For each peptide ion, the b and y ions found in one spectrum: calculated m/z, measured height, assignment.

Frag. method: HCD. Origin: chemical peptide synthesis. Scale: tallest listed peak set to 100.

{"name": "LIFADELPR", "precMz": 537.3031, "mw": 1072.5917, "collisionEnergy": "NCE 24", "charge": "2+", "mz": [847.431, 227.175, 700.362, 424.219, 629.325, 374.244, 514.298, 272.172, 385.256, 480.761, 960.515, 445.281], "y": [100, 38, 22, 21, 18, 6, 6, 5, 3, 3, 3, 2], "annotation": ["y7", "b2", "y6", "y7^2", "y5", "b3", "y4", "y2", "y3", "y8^2", "y8", "b4"]}

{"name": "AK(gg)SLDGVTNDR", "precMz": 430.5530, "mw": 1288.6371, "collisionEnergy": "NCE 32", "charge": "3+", "mz": [505.237, 175.119, 404.189, 686.347, 290.146, 661.326, 314.182, 401.214, 253.122, 315.166, 604.305, 776.353, 785.415], "y": [100, 27, 22, 21, 18, 11, 5, 5, 4, 3, 3, 3, 3], "annotation": ["y4", "y1", "y3", "b6", "y2", "y6", "b2", "b3", "y4^2", "b5^2", "y5", "y7", "b7"]}

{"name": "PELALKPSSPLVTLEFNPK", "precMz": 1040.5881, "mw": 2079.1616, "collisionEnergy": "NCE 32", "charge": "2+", "mz": [1428.773, 411.224, 340.187, 227.103, 244.166, 1556.868, 524.308, 848.451, 505.277, 358.208, 652.403, 1331.721, 1157.656, 147.113, 634.320, 1244.688, 747.404, 778.938, 947.520], "y": [100, 63, 44, 43, 26, 22, 21, 13, 12, 10, 10, 10, 8, 7, 7, 7, 6, 6, 6], "annotation": ["y13", "b4", "b3", "b2", "y2", "y14", "b5", "y7", "y4", "y3", "b6", "y12", "y10", "y1", "y5", "y11", "y6", "y14^2", "y8"]}

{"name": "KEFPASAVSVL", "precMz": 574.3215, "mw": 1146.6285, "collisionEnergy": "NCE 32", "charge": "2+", "mz": [731.372, 917.473, 830.441, 132.102, 660.335, 231.170, 405.213, 459.240, 573.303, 1016.541, 366.190, 258.145, 415.724, 318.202, 330.671, 502.266, 508.774, 743.430], "y": [100, 73, 54, 46, 39, 37, 30, 28, 27, 27, 14, 8, 8, 6, 6, 3, 3, 3], "annotation": ["b7", "b9", "b8", "y1", "b6", "y2", "b3", "b9^2", "b5", "b10", "b7^2", "b2", "b8^2", "y3", "b6^2", "b4", "b10^2", "y8"]}

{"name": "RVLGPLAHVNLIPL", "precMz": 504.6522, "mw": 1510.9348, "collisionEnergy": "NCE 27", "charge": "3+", "mz": [585.859, 229.155, 529.317, 642.401, 422.761, 472.295, 707.456, 844.515], "y": [100, 82, 46, 28, 8, 8, 2, 1], "annotation": ["b11^2", "y2", "b10^2", "b12^2", "b8^2", "b9^2", "b7", "b8"]}

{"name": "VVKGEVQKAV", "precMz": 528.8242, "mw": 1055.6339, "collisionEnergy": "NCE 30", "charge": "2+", "mz": [429.756, 470.285, 858.504, 730.409, 479.290, 199.144, 740.430, 189.123, 317.218, 434.766, 868.525, 612.372, 118.086], "y": [100, 52, 45, 37, 33, 28, 20, 18, 17, 15, 12, 9, 4], "annotation": ["y8^2", "b9^2", "y8", "y7", "y9^2", "b2", "b7", "y2", "y3", "b8^2", "b8", "b6", "y1"]}